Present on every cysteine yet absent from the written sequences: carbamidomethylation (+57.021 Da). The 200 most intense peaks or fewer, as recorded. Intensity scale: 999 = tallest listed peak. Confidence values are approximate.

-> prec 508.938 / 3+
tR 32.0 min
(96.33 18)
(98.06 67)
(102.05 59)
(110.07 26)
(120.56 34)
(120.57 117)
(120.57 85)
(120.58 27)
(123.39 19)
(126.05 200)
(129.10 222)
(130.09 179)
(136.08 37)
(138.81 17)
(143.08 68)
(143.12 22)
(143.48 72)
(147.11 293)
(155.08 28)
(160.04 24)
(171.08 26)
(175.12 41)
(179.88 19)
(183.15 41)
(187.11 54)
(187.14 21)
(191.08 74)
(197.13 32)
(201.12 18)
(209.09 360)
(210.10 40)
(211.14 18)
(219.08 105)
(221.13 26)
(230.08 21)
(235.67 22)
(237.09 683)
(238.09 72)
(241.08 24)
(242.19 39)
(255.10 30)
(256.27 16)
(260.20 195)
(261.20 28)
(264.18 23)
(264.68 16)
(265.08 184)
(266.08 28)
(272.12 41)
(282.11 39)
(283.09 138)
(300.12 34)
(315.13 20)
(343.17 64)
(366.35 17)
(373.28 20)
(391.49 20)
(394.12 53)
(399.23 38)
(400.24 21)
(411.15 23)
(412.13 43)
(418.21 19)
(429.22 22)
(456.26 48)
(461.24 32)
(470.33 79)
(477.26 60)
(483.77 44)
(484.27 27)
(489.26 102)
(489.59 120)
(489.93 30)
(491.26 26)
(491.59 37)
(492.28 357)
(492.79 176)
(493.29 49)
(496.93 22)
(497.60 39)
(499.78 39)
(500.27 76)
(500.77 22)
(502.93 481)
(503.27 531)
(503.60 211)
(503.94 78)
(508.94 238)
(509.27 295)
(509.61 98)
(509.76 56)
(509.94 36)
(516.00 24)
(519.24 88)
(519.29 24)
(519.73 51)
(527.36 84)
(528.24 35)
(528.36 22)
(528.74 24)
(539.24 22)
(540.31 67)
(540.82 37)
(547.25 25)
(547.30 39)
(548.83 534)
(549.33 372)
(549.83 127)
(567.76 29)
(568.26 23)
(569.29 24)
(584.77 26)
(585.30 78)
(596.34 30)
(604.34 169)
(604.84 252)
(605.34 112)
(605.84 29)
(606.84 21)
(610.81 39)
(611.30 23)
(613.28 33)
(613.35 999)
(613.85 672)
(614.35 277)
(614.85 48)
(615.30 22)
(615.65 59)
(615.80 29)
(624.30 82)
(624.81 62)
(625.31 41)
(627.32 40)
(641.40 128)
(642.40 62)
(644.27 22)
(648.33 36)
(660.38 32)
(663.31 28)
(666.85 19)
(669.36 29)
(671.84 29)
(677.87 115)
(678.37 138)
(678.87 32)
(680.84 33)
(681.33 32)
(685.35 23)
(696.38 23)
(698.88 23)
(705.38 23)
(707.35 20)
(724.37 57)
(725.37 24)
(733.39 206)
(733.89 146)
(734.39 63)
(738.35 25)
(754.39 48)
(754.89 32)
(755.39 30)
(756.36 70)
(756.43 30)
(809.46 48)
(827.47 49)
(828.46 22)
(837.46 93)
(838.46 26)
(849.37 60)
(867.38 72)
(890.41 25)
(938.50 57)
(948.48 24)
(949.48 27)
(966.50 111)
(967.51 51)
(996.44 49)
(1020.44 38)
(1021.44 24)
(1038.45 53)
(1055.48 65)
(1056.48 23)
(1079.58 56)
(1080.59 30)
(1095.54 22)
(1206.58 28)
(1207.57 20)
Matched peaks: y1 (147.11) | y2 (260.20) | y3 (373.28) | y3++ (187.14) | y4 (470.33) | y4++ (235.67) | y5 (527.36) | y5++ (264.18) | y6 (641.40) | y8 (827.47) | y9++ (492.28) | y10++ (548.83) | y11++ (613.35) | y12++ (677.87) | b1 (171.08) | b2 (300.12) | b9 (1055.48) | b9++ (528.24) | y1-H2O (129.10) | y1-NH3 (130.09) | y2-H2O (242.19) | y9-NH3++ (483.77) | y10-NH3++ (540.31) | y11-H2O++ (604.34) | y11-NH3++ (604.84) | b2-H2O (282.11) | b2-NH3 (283.09) | b3-H2O (411.15) | b3-NH3 (412.13) | b5-NH3 (681.33) | b7-NH3 (867.38) | b9-NH3 (1038.45) | b9-H2O++ (519.24) | b9-NH3++ (519.73) | b10-H2O++ (567.76) | b11-H2O++ (624.30) | b12-H2O++ (680.84) | a1 (143.08) | a2 (272.12) | precursor-H2O+++ (502.93) | precursor+++ (508.94) | int GP (155.08) | int PI-CO (183.15) | int PI (211.14) | int DN (230.08) | int RAD (343.17) | int EIR (399.23) | int IRAD (456.26) | E immonium (102.05) | y2 isotope (261.20) | y5++ isotope (264.68) | int EIR isotope (400.24) | y9-NH3++ isotope (484.27) | y9++ isotope (492.79) | y9++ 2nd isotope (493.29) | precursor-H2O+++ isotope (503.27) | precursor-H2O+++ 2nd isotope (503.60) | precursor-H2O+++ 3rd isotope (503.94) | precursor+++ isotope (509.27) | precursor+++ 2nd isotope (509.61) | precursor+++ 3rd isotope (509.94) | y5 isotope (528.36) | b9++ isotope (528.74) | y10-NH3++ isotope (540.82) | y10++ isotope (549.33) | y10++ 2nd isotope (549.83) | b10-H2O++ isotope (568.26) | y11-NH3++ isotope (605.34) | y11-NH3++ 2nd isotope (605.84) | y11++ isotope (613.85) | y11++ 2nd isotope (614.35) | y11++ 3rd isotope (614.85) | b11-H2O++ isotope (624.81) | b11-H2O++ 2nd isotope (625.31) | y6 isotope (642.40) | y12++ isotope (678.37) | y12++ 2nd isotope (678.87) | b9 isotope (1056.48)
Peptide candidates:
- [+42.0106]-QEEIRADNGPIIK | tentative

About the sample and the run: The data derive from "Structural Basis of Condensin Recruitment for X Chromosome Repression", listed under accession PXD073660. Origin (species): Caenorhabditis elegans. Conditions of this sample: treatment: BS3 cross-linking; dose: 0.5 mM BS3; extract: in-gel trypsin digest of cross-linked bands. Proteolysis: trypsin. The measurements were made on Orbitrap Ascend.